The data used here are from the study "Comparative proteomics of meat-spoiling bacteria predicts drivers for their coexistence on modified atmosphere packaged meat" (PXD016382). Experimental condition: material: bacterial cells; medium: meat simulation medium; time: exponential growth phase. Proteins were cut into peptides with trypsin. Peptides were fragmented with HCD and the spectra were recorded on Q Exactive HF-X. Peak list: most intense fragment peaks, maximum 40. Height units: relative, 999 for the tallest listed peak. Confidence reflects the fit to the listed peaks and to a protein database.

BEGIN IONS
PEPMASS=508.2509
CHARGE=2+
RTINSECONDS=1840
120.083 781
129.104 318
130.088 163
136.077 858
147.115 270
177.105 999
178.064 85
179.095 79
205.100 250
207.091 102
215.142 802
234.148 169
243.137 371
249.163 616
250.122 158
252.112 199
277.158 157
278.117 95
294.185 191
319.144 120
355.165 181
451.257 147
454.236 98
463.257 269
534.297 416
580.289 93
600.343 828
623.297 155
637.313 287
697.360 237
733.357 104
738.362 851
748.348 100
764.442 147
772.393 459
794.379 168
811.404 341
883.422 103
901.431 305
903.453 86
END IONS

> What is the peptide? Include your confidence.
GFNYATQSK
Match probability: 99%
Lower-ranked matches: -

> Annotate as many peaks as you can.
120.083 = Imm-F, 129.104 = y(1)-H2O, 130.088 = y(1)-NH3, 136.077 = Imm-Y, 147.115 = y(1), 177.105 = a(2), 205.100 = b(2), 234.148 = y(2), 250.122 = NY-CO internal, 278.117 = NY internal, 319.144 = b(3), 463.257 = y(4), 534.297 = y(5), 697.360 = y(6), 794.379 = y(7)-NH3, 811.404 = y(7)